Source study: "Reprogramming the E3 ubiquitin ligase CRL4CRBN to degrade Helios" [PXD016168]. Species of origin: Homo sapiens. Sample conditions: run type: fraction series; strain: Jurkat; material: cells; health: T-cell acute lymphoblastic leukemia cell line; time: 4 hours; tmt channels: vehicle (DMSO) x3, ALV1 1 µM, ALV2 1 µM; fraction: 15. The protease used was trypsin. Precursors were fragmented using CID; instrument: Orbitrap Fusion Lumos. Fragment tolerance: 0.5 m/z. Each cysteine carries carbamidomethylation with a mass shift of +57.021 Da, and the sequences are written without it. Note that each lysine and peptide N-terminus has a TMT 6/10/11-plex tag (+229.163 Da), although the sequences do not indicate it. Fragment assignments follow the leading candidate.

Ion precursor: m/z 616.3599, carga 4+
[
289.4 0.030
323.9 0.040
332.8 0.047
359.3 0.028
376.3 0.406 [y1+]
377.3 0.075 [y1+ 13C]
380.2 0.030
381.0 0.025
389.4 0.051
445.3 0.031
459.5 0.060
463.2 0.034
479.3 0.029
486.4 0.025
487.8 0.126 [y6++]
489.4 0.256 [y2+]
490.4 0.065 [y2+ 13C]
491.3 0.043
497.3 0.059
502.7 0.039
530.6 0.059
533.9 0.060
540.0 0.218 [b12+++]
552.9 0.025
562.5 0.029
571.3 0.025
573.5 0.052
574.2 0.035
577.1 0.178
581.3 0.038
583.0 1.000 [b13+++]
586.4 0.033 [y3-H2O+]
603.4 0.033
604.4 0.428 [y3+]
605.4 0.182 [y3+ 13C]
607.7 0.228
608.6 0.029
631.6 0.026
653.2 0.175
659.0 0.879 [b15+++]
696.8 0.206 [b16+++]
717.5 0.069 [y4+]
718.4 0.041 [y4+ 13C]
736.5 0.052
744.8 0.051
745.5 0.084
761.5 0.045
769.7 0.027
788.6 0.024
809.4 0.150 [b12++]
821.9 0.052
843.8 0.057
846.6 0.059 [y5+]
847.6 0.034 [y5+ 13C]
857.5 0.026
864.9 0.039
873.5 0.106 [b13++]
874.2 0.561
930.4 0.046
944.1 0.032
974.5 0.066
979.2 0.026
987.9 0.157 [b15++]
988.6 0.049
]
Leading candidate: IPHSIFSLHNLQEIDLK (confidence 0.99)
Mass error: +0.3 ppm | Bond coverage: 6 of 16 | Source protein: Volume-regulated anion channel subunit LRRC8A (LRRC8A, Q8IWT6) | Location: 606-622 | Protein's organism: Homo sapiens | Measured neutral mass: 2461.410 Da